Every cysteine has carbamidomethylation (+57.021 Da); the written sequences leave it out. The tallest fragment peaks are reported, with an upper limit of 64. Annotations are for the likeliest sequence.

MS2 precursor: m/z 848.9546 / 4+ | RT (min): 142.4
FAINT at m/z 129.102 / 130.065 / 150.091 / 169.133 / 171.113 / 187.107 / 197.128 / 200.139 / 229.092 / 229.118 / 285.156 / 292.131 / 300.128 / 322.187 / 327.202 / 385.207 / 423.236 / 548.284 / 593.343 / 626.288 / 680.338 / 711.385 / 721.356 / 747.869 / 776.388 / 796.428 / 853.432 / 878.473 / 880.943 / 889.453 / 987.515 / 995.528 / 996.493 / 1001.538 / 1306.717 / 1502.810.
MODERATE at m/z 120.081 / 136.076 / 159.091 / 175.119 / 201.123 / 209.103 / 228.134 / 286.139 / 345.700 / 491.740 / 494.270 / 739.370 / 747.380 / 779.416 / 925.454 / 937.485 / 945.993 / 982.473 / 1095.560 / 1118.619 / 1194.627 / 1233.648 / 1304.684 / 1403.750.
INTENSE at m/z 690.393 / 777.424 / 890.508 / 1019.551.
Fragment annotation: 175.12 y1, 322.19 y2, 423.24 y3, 494.27 y4, 593.34 y5, 690.39 y6, 345.70 y6(2+), 777.42 y7, 890.51 y8, 1019.55 y9, 1118.62 y10, 1233.65 y11, 1304.68 y12, 1403.75 y13, 1502.81 y14, 209.10 b2, 626.29 b7, 739.37 b8, 925.45 b9, 982.47 b10, 491.74 b10(2+), 1095.56 b11, 548.28 b11(2+), 1194.63 b12, 747.38 b15(2+), 889.45 b18(2+), 945.99 b19(2+), 995.53 b20(2+), 1001.54 y9-18, 721.36 b8-18, 880.94 b18-17(2+), 937.49 b19-17(2+), 169.13 internal PV-28, 171.11 internal GL, 197.13 internal PV, 200.14 internal LN-28, 201.12 internal LS, 228.13 internal LN, 229.09 internal NN, 229.12 internal VE, 285.16 internal GLN, 286.14 internal VAD, 300.13 internal NNA, 327.20 internal LVN, 385.21 internal VVAD, 120.08 imm(F), 159.09 imm(W)
Match: AHTASTGLWGLVNNAGLNIVVADVELSPVATFR, 0.99
Modifications: none
Chemical formula: C152H242N42O46
Backbone bonds with an ion: 23 of 32
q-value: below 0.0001
Source protein: 11-beta-hydroxysteroid dehydrogenase type 2 (Hsd11b2, P51661)
Observed mass: 3391.789 Da

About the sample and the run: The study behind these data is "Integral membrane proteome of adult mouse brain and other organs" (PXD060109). The sample was obtained from Mus musculus. Sample details: genotype: wild type; material: kidney; extract: integral membrane fraction (carbonate-extracted); time: adult. Digestion enzyme: trypsin.